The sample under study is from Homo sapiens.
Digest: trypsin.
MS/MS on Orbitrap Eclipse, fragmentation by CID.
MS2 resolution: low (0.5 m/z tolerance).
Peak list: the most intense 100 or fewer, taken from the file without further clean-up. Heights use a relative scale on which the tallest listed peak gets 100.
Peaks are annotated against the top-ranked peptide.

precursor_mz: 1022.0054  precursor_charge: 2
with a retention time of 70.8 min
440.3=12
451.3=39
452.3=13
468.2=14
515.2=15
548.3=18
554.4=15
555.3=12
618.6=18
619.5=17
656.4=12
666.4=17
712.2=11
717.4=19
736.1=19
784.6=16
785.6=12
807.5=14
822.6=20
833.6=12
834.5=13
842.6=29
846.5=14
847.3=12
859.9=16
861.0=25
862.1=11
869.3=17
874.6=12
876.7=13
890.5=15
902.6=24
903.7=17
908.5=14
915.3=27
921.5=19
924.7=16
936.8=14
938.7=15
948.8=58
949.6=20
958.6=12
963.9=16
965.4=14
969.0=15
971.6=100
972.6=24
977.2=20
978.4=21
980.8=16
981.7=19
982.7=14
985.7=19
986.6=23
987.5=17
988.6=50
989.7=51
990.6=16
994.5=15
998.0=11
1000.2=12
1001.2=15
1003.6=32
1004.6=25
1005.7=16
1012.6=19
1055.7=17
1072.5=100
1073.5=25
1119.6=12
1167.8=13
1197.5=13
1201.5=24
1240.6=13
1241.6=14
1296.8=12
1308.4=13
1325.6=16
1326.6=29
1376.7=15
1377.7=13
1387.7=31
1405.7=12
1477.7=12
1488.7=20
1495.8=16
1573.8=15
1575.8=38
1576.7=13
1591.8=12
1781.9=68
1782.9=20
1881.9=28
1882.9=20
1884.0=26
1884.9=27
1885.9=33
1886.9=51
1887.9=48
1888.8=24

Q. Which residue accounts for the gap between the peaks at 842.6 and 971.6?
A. The spacing comes out at 129.0. That corresponds to glutamate (E), residue mass 129.0.

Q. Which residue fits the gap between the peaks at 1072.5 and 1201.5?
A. Subtraction gives 129.0, which matches the residue mass of glutamate (E) (129.0).

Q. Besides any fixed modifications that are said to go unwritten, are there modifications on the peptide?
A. Reportable modification: yes; a TMTpro tag on the N-terminus.

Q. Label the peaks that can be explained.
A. 717.4 y6; 846.5 y7; 1072.5 y9; 1201.5 y10; 1387.7 y11; 1488.7 y12; 1575.8 y13; 468.2 b1; 656.4 b3; 842.6 b4; 971.6 b5; 1326.6 b8; 1781.9 b12; 440.3 a1; 972.6 b5 M+1; 1073.5 y9 M+1; 1576.7 y13 M+1; 1782.9 b12 M+1

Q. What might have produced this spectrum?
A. {"[TMTpro]-YSTWEPEENILDSR": "confident"}

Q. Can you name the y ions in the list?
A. y6, y7, y9, y10, y11, y12 and y13.

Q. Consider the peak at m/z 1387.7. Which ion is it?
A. That peak, m/z 1387.7, is y11: the last 11 residues (WEPEENILDSR), charge 1+.